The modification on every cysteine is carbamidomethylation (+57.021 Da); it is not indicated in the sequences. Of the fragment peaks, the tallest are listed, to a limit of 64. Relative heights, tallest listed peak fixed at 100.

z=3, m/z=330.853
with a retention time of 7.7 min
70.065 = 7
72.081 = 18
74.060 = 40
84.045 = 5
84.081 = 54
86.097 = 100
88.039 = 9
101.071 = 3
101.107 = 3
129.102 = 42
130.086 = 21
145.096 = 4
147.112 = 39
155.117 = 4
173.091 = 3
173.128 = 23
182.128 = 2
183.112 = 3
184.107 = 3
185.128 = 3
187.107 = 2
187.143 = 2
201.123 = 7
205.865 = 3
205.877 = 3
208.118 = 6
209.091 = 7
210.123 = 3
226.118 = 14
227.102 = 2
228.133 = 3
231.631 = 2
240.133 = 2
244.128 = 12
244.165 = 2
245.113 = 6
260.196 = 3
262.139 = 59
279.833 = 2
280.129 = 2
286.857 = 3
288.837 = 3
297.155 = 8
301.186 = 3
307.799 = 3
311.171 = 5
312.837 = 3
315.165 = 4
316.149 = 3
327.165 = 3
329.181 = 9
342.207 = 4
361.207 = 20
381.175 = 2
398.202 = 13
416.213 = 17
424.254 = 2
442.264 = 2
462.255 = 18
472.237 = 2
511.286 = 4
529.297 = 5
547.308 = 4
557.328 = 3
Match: DKATLTVDK
Assignment confidence: high, 99%
Also possible: -
Matched intensity: 83%; Bond coverage: 7 of 8; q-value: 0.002; Neutral mass: 989.537 Da
Ion assignments:
72.081 → immonium V
74.060 → y1++
84.081 → immonium K-NH3
86.097 → immonium L/I
88.039 → a1
101.107 → immonium K
129.102 → y1-H2O
130.086 → y1-NH3
145.096 → int. AT-CO
147.112 → y1
173.091 → int. AT
173.128 → int. TV-CO
183.112 → int. TV-H2O
201.123 → int. TV
226.118 → b2-H2O
227.102 → b2-NH3
231.631 → y4++
244.128 → b2
245.113 → y2-NH3
262.139 → y2
297.155 → b3-H2O
301.186 → int. KAT
315.165 → b3
316.149 → int. TVD
361.207 → y3
398.202 → b4-H2O
416.213 → b4
462.255 → y4
511.286 → b5-H2O
529.297 → b5
557.328 → y5-H2O

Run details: Taxon: Mus musculus. Sample conditions: genotype: wild type; treatment: IgG control pull-down. Enzyme: trypsin. Fragmentation by HCD; spectra measured on Q Exactive.